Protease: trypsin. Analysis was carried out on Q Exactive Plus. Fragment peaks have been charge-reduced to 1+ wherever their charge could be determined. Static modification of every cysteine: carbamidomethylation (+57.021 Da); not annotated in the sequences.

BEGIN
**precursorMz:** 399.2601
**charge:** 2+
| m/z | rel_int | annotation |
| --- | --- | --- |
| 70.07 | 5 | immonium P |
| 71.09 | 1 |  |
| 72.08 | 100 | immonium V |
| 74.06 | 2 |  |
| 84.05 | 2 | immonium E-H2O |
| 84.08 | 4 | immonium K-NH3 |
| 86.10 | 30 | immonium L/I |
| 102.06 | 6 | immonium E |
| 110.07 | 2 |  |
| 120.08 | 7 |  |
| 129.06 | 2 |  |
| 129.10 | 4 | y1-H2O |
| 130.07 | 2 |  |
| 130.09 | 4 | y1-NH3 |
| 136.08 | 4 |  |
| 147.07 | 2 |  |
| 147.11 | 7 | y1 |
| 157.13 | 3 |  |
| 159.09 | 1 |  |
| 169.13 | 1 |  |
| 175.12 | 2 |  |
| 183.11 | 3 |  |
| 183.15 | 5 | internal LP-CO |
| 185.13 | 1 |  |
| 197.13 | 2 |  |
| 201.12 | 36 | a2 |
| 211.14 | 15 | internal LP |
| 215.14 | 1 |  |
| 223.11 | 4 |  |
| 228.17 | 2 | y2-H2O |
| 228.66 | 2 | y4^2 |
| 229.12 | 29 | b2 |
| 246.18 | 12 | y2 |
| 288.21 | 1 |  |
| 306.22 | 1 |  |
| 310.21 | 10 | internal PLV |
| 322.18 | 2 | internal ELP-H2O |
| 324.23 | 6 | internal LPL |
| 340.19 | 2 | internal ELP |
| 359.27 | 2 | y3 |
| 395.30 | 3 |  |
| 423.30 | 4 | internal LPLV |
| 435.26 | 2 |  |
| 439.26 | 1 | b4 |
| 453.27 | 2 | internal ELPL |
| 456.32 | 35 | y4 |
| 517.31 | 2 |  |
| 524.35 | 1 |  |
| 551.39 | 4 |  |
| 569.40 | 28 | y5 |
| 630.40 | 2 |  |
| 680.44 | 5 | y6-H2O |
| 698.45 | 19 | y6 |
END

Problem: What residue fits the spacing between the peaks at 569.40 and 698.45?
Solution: Here the gap is 129.05, a match for glutamate (E) with its residue mass of 129.04.

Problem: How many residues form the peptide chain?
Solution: Residue count: 7.

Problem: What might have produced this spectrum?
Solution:
- VELPLVK, probability 99%

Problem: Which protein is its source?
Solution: Aldehyde-alcohol dehydrogenase (adhE, A0A7H8UGM3), residues 877 to 883.

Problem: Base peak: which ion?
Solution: What appears at m/z 72.08 is immonium V, namely the immonium ion of valine.

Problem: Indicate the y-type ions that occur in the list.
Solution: y1, y2, y3, y4, y5 and y6.

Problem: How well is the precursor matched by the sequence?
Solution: The deviation from the calculated m/z of 399.2602 is -0.2 ppm.